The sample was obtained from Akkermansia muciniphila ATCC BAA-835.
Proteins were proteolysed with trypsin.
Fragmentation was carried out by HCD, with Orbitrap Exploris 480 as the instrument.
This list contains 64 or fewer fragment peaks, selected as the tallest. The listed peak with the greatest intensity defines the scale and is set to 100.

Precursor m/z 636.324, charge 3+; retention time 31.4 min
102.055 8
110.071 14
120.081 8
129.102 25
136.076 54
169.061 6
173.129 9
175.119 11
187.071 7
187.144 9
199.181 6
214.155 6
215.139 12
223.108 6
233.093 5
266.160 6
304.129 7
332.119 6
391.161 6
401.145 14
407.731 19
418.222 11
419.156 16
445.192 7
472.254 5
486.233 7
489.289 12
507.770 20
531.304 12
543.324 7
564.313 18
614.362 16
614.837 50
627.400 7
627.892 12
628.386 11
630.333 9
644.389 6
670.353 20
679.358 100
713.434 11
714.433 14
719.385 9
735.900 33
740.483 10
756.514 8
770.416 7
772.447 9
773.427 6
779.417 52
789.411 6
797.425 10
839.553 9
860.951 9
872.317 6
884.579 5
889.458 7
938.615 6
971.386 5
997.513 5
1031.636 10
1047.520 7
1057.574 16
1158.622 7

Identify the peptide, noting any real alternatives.
EGYSIETLAEPLDRGTR (confidence 0.99)

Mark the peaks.
y(12)++ at 679.358; Imm-Y at 136.076; y(14)++ at 779.417; y(11)++ at 614.837; y(13)++ at 735.900; y(9)++ at 507.770; y(12)-H2O++ at 670.353; y(7)++ at 407.731; y(10)++ at 564.313; b(4)-H2O at 419.156; y(4) at 489.289; int. TL at 215.139; y(1) at 175.119; y(7)-NH3 at 797.425; int. TL-CO at 187.144; y(15)++ at 860.951; a(1) at 102.055; b(2) at 187.071; y(16)++ at 889.458; y(14)-H2O++ at 770.416; b(2)-H2O at 169.061; y(8)++ at 472.254; y(9)-NH3 at 997.513

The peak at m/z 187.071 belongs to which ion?
What appears at m/z 187.071 is b(2), namely the first 2 residues (EG), charge 1+.

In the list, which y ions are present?
y1, y4, y7, y8, y9, y10, y11, y12, y13, y14, y15 and y16.